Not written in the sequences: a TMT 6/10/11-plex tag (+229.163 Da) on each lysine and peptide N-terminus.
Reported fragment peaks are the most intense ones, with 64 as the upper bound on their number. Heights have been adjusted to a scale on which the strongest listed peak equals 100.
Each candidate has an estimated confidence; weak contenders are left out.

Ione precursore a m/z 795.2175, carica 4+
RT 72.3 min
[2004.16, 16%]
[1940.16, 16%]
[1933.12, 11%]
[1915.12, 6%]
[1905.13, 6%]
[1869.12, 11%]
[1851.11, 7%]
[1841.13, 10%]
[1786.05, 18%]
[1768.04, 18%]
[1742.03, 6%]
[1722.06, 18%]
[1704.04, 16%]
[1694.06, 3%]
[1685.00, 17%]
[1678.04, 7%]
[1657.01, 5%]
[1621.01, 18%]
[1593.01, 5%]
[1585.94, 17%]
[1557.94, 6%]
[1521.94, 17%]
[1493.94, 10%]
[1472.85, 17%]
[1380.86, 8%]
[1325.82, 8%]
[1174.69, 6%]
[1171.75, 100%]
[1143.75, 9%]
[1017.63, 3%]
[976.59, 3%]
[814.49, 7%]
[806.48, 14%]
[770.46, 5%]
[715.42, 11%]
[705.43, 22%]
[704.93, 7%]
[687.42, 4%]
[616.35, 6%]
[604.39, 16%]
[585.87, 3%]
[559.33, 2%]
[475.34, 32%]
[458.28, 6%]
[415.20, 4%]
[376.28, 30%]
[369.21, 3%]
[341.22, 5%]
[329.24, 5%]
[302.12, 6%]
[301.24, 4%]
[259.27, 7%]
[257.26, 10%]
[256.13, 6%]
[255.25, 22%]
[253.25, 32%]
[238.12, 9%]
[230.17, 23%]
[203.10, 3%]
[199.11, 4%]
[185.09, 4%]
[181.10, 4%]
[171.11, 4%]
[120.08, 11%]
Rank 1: VETGVVKPGM[+15.9949]LVTFAPTGLTTEVK 0.98
Modifications: oxidation on M10
Formula: C136[13C]12H248N29[15N]3O41S
Calculated mass: 3176.8339 Da
Error: +2.2 ppm
Matched intensity: 78%
Measured neutral mass: 3176.841 Da
Assignments: 120.08: imm(F), 171.11: internal GL, 181.10: internal PT-H2O, 185.09: internal TT-H2O, 199.11: internal PT, 203.10: internal TT, 230.17: whole tag, 238.12: internal PTG-H2O, 256.13: internal PTG, 301.24: a1, 302.12: internal PGM[+15.9949], 329.24: b1, 369.21: internal PTGL, 376.28: y1, 415.20: internal PGM[+15.9949]L, 458.28: b2, 475.34: y2, 559.33: b3, 604.39: y3, 616.35: b4, 687.42: y4-H2O, 705.43: y4, 715.42: b5, 806.48: y5, 814.49: b6, 976.59: y7, 1143.75: a7, 1171.75: b7, 1174.69: y9, 1325.82: b9, 1472.85: b10, 1521.94: b11-CH4SO, 1557.94: a11, 1585.94: b11, 1621.01: b12-CH4SO, 1657.01: a12, 1685.00: b12, 1722.06: b13-CH4SO, 1768.04: b13-H2O, 1786.05: b13, 1869.12: b14-CH4SO, 1905.13: a14, 1915.12: b14-H2O, 1933.12: b14, 1940.16: b15-CH4SO, 2004.16: b15

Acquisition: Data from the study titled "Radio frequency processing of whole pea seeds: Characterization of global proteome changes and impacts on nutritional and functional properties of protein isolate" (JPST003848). The material is from Lathyrus oleraceus subsp. oleraceus. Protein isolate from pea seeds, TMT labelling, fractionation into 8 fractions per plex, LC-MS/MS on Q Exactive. Experimental condition: material: seed protein isolate. Proteolytic enzyme: trypsin. The instrument was Q Exactive.